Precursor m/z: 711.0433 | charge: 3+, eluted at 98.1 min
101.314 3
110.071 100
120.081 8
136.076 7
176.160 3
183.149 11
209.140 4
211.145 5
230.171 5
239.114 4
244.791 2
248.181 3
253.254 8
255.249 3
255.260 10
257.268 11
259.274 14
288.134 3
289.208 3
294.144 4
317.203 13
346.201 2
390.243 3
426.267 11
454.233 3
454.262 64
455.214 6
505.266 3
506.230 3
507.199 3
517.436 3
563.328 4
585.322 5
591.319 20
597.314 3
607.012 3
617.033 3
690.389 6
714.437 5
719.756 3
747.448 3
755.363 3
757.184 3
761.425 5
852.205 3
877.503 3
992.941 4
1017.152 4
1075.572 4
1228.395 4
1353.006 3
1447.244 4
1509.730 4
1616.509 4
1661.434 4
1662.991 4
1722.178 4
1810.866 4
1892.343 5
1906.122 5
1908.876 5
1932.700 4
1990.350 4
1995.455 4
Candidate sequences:
* [TMT6plex]-SHHVAFSAELTHPIENI (confidence 65%)
Fragment ions:
| m/z | ion |
|---|---|
| 110.071 | Imm-H |
| 120.081 | Imm-F |
| 183.149 | int PI-CO |
| 211.145 | int PI |
| 230.171 | cleaved tag |
| 239.114 | int TH |
| 289.208 | a1 |
| 317.203 | b1 |
| 426.267 | a2 |
| 454.233 | int PIEN |
| 454.262 | b2 |
| 563.328 | a3 |
| 585.322 | y5 |
| 591.319 | b3 |
| 690.389 | b4 |
| 761.425 | b5 |

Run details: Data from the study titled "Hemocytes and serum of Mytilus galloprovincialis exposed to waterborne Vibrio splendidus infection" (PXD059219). The specimen is from Mytilus galloprovincialis. Proteins were proteolysed with trypsin. Data acquired on LTQ Orbitrap Elite.